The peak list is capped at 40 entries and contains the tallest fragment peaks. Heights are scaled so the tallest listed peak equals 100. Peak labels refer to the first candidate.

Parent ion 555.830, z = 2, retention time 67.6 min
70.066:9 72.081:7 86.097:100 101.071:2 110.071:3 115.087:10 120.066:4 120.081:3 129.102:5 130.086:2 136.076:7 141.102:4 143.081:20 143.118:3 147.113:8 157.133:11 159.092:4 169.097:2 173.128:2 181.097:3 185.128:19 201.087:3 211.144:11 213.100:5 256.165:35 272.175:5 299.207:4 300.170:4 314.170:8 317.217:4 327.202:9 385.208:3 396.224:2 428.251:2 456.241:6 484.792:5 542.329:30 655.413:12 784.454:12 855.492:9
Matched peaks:
147.113 y1
317.217 y3
542.329 y5
655.413 y6
784.454 y7
855.492 y8
428.251 y8^2+
484.792 y9^2+
143.081 b2
256.165 b3
327.202 b4
456.241 b5
129.102 y1-18
130.086 y1-17
299.207 y3-18
115.087 a2
157.133 AL-28 internal
185.128 AL internal
201.087 AE internal
211.144 LP internal
314.170 LAE internal
385.208 ALAE internal
396.224 LPQG internal
70.066 immonium P
86.097 immonium L/I
101.071 immonium Q
Shortlist:
  AALAELPQGIK | 0.99
Matched intensity: 86%; Bond coverage: 7 of 10; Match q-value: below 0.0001; Protein: Acetyl-CoA acyltransferase 2 (CNAG_00524, J9VLS8); Organism: Cryptococcus neoformans; Precursor neutral mass: 1109.645 Da

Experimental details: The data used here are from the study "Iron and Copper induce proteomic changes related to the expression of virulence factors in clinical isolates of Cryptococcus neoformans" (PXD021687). Organism(s): Cryptococcus neoformans VNI. Conditions of this sample: strain: clinical isolate 2807 (VNI); material: cytoplasmic protein extract of yeast cells; medium: minimal medium. Enzyme used for proteolysis: trypsin. Acquisition was done on Q Exactive HF.